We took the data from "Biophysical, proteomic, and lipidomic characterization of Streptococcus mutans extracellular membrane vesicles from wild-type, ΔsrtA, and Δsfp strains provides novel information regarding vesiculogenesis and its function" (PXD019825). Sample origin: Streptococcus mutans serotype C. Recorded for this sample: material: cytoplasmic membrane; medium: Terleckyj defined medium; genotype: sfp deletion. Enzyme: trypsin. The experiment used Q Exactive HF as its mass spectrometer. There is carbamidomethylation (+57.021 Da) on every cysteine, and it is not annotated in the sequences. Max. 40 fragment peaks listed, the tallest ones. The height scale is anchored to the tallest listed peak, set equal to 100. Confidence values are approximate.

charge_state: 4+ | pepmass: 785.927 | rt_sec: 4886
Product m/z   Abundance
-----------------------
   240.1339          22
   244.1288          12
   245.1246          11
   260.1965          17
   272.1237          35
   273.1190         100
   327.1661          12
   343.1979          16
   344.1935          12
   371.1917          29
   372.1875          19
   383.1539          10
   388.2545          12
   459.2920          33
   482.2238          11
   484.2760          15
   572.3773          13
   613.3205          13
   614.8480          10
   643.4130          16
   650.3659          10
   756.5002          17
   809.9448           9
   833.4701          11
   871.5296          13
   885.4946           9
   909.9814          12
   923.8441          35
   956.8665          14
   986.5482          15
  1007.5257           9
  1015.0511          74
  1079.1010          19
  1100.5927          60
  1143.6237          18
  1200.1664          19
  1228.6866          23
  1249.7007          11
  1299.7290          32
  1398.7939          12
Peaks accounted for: b3 = 273.1190 | y19^2 = 1015.0511 | y10 = 1100.5927 | internal VN[Deamidated]G = 272.1237 | y26^3 = 923.8441 | y4 = 459.2920 | y12 = 1299.7290 | internal VN[Deamidated]GV = 371.1917 | y11 = 1228.6866 | y20^2 = 1079.1010 | y22^2 = 1200.1664 | b4 = 372.1875 | y21^2 = 1143.6237 | y2 = 260.1965 | y7 = 756.5002 | y6 = 643.4130 | y9 = 986.5482 | y27^3 = 956.8665 | y5 = 572.3773 | y8 = 871.5296 | y17^2 = 909.9814 | y13 = 1398.7939 | a4 = 344.1935 | y3 = 388.2545 | y23^3 = 833.4701 | y23^2 = 1249.7007 | a3 = 245.1246 | y12^2 = 650.3659 | y11^2 = 614.8480 | y25^3 = 885.4946 | y15^2 = 809.9448
Candidate: SGQVN[Deamidated]GVVLEKPIAEGYVAKNDDLAIAQIK
ID confidence: likely
Alternatives: SGQVNGVVLEKPIAEGYVAKNDDLAIAQIK with an M+1 precursor - unlikely
The 1 Da shift has two readings: isotope or deamidation.
Protein: Transporter substrate-binding domain-containing protein (IGS65_004050, A0AAX1K4K2)
Location: 189-218
Neutral mass: 3139.679 Da